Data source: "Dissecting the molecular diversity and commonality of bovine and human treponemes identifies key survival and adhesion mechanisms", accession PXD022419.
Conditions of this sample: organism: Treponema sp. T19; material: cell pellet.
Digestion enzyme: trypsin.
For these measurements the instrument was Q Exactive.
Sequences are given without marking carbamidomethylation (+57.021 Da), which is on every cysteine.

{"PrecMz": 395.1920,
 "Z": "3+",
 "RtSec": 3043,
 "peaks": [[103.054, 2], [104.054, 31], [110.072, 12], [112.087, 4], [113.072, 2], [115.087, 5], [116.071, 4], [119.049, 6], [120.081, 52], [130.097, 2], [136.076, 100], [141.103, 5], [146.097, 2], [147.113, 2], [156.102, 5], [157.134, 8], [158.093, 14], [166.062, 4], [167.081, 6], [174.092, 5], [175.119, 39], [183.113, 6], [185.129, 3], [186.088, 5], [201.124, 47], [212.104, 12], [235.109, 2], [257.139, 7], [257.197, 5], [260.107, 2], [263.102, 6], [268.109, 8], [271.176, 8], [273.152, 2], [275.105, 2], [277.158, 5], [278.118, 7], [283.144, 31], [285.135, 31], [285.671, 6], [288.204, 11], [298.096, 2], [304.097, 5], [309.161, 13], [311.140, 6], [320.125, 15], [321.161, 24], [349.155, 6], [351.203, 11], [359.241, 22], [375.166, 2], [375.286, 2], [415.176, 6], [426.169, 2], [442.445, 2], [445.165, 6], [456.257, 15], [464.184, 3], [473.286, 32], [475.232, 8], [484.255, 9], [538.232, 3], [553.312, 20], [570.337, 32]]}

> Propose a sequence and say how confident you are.
YFDGMPNALR
Probability correct: 99%
Other possibilities: none close

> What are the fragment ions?
y(1) 175.119, y(2) 288.204, y(3) 359.241, y(4) 473.286, y(5) 570.337, y(5)^2 285.671, b(2) 311.140, b(3) 426.169, y(1)-NH3 158.093, y(2)-NH3 271.176, y(4)-NH3 456.257, y(5)-NH3 553.312, y(5)-NH3^2 277.158, a(2) 283.144, internal AL-CO 157.134, internal AL 185.129, internal NA 186.088, internal PN 212.104, internal FD-CO 235.109, internal FD 263.102, internal DGM 304.097, internal FDG 320.125, immonium M 104.054, immonium R-NH3 112.087, immonium F 120.081, immonium Y 136.076